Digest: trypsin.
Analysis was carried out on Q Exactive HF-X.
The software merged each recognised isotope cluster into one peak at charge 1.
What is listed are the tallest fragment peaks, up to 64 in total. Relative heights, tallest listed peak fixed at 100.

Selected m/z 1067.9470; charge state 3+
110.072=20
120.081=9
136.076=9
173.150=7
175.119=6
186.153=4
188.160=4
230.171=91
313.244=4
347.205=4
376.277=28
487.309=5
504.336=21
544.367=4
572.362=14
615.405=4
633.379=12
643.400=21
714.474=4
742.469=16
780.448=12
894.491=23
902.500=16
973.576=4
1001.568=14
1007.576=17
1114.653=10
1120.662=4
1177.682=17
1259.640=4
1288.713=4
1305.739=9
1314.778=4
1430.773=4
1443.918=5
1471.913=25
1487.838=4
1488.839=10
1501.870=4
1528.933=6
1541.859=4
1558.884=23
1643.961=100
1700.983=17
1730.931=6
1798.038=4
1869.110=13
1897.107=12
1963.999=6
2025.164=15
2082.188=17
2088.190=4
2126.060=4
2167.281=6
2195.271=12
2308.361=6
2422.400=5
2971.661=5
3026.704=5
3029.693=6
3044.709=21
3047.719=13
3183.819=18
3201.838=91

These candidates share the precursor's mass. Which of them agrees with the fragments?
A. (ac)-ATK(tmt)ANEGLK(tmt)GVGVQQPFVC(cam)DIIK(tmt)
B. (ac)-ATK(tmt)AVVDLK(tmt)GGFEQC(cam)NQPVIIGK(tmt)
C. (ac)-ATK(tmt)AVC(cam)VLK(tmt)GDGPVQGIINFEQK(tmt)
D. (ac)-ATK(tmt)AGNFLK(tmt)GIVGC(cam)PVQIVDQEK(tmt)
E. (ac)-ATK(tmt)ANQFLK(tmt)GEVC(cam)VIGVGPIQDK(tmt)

C, (ac)-ATK(tmt)AVC(cam)VLK(tmt)GDGPVQGIINFEQK(tmt). In terms of matched b and y ions, the counts are 3 for A, 4 for B, 30 for C, 4 for D and 3 for E.

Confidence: 0.99
Matched peaks:
ion	m/z
Imm-F	120.081
intact tag	230.171
y1+	376.277
y2-NH3+	487.309
y2+	504.336
a3+	544.367
b3+	572.362
a4+	615.405
y3+	633.379
b4+	643.400
a5+	714.474
b5+	742.469
y4+	780.448
y5+	894.491
b6+	902.500
a7+	973.576
b7+	1001.568
y6+	1007.576
b8+	1114.653
y7+	1120.662
y8+	1177.682
y9-NH3+	1288.713
y9+	1305.739
a9+	1443.918
b9+	1471.913
y11+	1501.870
b10+	1528.933
y12-NH3+	1541.859
y12+	1558.884
b11+	1643.961
b12+	1700.983
y14+	1730.931
b13+	1798.038
a14+	1869.110
b14+	1897.107
b15+	2025.164
b16+	2082.188
y15+	2088.190
a17+	2167.281
b17+	2195.271
b18+	2308.361
b19+	2422.400
precursor+	3201.838